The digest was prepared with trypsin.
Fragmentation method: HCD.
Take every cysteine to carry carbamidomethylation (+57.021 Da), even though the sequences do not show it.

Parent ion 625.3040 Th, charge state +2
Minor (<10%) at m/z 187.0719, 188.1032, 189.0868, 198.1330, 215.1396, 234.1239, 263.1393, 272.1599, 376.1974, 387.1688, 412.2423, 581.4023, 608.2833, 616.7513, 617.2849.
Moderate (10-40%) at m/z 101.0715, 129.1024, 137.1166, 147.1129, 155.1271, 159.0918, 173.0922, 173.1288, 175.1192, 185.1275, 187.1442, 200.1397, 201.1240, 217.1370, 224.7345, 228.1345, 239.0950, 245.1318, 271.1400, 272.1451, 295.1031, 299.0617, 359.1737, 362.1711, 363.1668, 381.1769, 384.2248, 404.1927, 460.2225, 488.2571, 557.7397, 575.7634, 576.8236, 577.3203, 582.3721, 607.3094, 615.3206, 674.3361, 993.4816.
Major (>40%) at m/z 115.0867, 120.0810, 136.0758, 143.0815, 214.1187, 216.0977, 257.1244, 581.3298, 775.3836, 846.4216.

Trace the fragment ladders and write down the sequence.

Converting the precursor at m/z 625.3040 (2+) to neutral mass gives 1248.593 Da.

y ladder (C-terminus first), start = water + proton (19.018):
y1 175.1192: +156.1014 = R
y(n) 488.2571: +313.1379 = an unassigned stretch
y(n) 674.3361: +186.0790 = W
y(n) 775.3836: +101.0475 = T
y(n) 846.4216: +71.0380 = A
y(n) 993.4816: +147.0600 = F
From the last y ion to the intact peptide (MH+): 256.12 = perhaps Q + Q

The b ladder begins at 1.007 (a proton) and is read from the N-terminus:
b(n) 143.0815: +142.0742 = perhaps A + A
b(n) 257.1244: +114.0429 = N
b(n) 404.1927: +147.0683 = F

Result: (142.0742 Da)NFATW(313.1379 Da)R, incomplete where a mass is shown.

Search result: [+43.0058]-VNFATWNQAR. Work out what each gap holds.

142.0742 = [+43.0058]-V (calculated 142.074)
313.1379 = NQA (calculated 313.139)
Calculated mass 1248.600 Da; observed 1248.593 Da.

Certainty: 0.90
Annotation:
ion	m/z
y1+	175.1192
y4+	488.2571
y5+	674.3361
y6+	775.3836
y7+	846.4216
y8+	993.4816
b1+	143.0815
b2+	257.1244
b3+	404.1927
b3-NH3+	387.1688
a1+	115.0867
a3+	376.1974
int. ATW	359.1737
Q immonium	101.0715
F immonium	120.0810
W immonium	159.0918